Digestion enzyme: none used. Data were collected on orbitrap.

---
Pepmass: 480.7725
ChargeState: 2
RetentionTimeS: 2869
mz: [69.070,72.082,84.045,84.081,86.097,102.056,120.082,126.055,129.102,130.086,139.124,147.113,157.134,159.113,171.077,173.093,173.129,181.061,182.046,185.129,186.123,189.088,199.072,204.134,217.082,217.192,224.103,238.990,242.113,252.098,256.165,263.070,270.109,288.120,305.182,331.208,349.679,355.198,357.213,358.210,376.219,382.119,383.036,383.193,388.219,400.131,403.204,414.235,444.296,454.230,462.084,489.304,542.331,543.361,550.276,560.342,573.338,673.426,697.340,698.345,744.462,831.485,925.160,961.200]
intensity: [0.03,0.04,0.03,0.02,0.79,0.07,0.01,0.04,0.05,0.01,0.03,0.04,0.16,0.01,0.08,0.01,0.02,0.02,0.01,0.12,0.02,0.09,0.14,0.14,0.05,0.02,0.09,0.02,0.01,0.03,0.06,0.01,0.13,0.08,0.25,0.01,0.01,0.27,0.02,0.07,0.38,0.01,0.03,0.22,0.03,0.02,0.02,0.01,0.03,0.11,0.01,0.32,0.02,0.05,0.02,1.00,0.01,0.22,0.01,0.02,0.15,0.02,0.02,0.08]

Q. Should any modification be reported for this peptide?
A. No modifications to list.

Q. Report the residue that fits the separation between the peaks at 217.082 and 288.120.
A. Delta = 71.038; match: alanine (A) (residue mass 71.037).

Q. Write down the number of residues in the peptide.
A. 10 residues.

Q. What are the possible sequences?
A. ESAIAIATGK
ID confidence: very high

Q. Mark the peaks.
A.
ion	m/z
y1	147.113
y2	204.134
y3	305.182
y4	376.219
y5	489.304
y6	560.342
y7	673.426
y8	744.462
b2	217.082
b3	288.120
y1-H2O	129.102
y1-NH3	130.086
y2-H2O	186.123
y4-H2O	358.210
y6-H2O	542.331
b2-H2O	199.072
b3-H2O	270.109
b4-H2O	383.193
b5-H2O	454.230
a1	102.056
a2	189.088
internal AI-CO	157.134
internal AT	173.093
internal AI	185.129
internal AIA	256.165
internal AIAT	357.213
immonium E-H2O	84.045
immonium K-NH3	84.081
immonium L/I	86.097

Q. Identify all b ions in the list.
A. b2 and b3.

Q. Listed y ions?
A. y1, y2, y3, y4, y5, y6, y7 and y8.

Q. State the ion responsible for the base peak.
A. The identity of the m/z 560.342 peak is y6: the last 6 residues (AIATGK), charge 1+.